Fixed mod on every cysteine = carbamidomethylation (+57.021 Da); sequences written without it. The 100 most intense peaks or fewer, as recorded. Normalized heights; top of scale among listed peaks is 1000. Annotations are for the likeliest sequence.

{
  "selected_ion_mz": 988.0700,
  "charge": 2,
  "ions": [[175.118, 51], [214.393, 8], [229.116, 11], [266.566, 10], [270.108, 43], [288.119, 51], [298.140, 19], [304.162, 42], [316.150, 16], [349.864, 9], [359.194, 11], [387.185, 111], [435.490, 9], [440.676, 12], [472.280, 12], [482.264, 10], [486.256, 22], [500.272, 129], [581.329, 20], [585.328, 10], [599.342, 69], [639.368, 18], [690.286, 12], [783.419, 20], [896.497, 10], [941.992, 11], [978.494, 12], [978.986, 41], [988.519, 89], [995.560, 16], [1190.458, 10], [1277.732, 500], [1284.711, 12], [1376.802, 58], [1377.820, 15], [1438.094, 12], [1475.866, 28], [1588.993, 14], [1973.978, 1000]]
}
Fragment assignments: y8 = 783.419, y9 +L = 896.497, y10 +V = 995.560, y13 +PGK = 1277.732, y13(2+) = 639.368, y14 +V = 1376.802, y15 +V = 1475.866, b3 +ASE = 288.119, b4 +V = 387.185, b5 +I = 500.272, b6 +V = 599.342, b3-H2O = 270.108, b5-H2O = 482.264, b6-H2O = 581.329, a4 = 359.194, internal SEV-H2O = 298.140, internal SEV = 316.150
Assignment: ASEVIVVPGKVLGTGNLGHK [90%]
Modifications: none; Monoisotopic mass: 1974.1262 Da; Explained intensity: 44%; Bond coverage: 8 of 19; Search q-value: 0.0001; Observed mass: 1974.125 Da; Order taken from the database: A1-E3, P8-K10, G13-K20

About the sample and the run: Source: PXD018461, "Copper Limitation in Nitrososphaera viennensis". Origin (species): Nitrososphaera viennensis EN76. The proteins were cleaved with trypsin. The data come from Q Exactive Plus. Fragment peaks have been charge-reduced to 1+ wherever their charge could be determined.